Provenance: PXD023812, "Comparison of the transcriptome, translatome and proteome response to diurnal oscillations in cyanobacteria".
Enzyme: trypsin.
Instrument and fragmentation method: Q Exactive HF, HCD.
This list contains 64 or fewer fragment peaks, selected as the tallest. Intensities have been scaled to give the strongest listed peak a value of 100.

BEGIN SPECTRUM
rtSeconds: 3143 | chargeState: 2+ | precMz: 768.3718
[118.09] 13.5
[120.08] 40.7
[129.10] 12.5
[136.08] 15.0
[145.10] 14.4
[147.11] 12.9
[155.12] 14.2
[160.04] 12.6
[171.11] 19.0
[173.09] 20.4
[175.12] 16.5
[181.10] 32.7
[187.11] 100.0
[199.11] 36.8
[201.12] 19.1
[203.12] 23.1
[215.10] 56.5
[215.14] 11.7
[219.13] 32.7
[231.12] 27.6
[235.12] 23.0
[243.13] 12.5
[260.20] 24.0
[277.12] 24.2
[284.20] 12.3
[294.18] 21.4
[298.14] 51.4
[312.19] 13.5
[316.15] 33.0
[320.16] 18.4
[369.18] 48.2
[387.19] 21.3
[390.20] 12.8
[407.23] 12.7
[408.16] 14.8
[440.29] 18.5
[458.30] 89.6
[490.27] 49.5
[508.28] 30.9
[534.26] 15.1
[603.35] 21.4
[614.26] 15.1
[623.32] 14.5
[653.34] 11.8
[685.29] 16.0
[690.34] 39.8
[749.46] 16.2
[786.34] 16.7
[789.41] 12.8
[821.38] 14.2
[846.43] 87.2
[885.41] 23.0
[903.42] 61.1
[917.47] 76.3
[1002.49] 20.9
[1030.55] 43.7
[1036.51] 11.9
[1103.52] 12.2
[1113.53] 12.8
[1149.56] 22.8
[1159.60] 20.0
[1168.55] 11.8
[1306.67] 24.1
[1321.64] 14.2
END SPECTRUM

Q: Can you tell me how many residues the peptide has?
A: The peptide has 14 residues.

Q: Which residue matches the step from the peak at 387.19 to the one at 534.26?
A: Spacing 147.07 -> phenylalanine (F), residue mass 147.07.

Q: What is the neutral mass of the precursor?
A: 1534.729 Da, found by subtracting 1.00728 from the m/z and multiplying the difference by 2.

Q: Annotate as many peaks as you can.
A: y1+ +V at 118.09, y2+ +T at 219.13, y8+ at 903.42, y9+ +V at 1002.49, y10+ +F at 1149.56, y12+ +TA at 1321.64, b2+ +DV at 215.10, b3+ +T at 316.15, b4+ +A at 387.19, b5+ +F at 534.26, y2-H2O+ at 201.12, y8-H2O+ at 885.41, b3-H2O+ at 298.14, b4-H2O+ at 369.18, b10-H2O+ at 1113.53, a2+ at 187.11, int. TAF at 320.16, int. PHTYD at 614.26, int. PHTYDA at 685.29, imm F at 120.08, imm Y at 136.08

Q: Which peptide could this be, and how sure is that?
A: DVTAFVPHTYDATV - very strong, 99%